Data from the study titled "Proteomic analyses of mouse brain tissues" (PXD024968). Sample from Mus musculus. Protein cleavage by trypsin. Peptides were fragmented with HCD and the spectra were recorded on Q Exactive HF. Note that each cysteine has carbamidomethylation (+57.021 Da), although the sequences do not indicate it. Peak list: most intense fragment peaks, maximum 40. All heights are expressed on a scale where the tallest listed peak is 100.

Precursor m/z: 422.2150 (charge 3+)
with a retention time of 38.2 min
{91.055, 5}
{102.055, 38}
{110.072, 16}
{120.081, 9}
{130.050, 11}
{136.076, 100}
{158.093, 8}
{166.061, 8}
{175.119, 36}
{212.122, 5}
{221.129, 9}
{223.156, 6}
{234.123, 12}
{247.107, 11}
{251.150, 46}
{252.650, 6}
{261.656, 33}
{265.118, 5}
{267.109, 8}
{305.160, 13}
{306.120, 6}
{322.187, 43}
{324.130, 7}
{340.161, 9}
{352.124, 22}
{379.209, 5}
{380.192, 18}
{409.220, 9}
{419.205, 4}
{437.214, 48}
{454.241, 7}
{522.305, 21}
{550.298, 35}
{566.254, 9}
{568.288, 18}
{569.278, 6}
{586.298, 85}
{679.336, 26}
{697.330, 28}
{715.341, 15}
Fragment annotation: y1 at 175.12 | y2 at 322.19 | y3++ at 212.12 | y4 at 586.30 | y5 at 715.34 | b2 at 251.15 | b3 at 380.19 | b4 at 437.21 | b5 at 550.30 | b6 at 679.34 | y1-NH3 at 158.09 | y2-NH3 at 305.16 | y4-H2O at 568.29 | y5-H2O at 697.33 | b4-H2O at 419.21 | a2 at 223.16 | a4 at 409.22 | a5 at 522.31 | int. YT-H2O at 247.11 | int. YT at 265.12 | int. HE at 267.11 | int. HEG-H2O at 306.12 | int. HEG at 324.13 | E immonium at 102.06 | H immonium at 110.07 | F immonium at 120.08 | Y immonium at 136.08
Putative IDs:
1. LHEGIEYTFR, 0.99
Elemental formula: C58H85N15O17; Explained intensity: 82%; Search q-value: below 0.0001; Source protein: Titin (Ttn, A2ASS6); Protein's organism: Mus musculus; Neutral mass: 1263.623 Da; Stretches of unproven order: L1-H2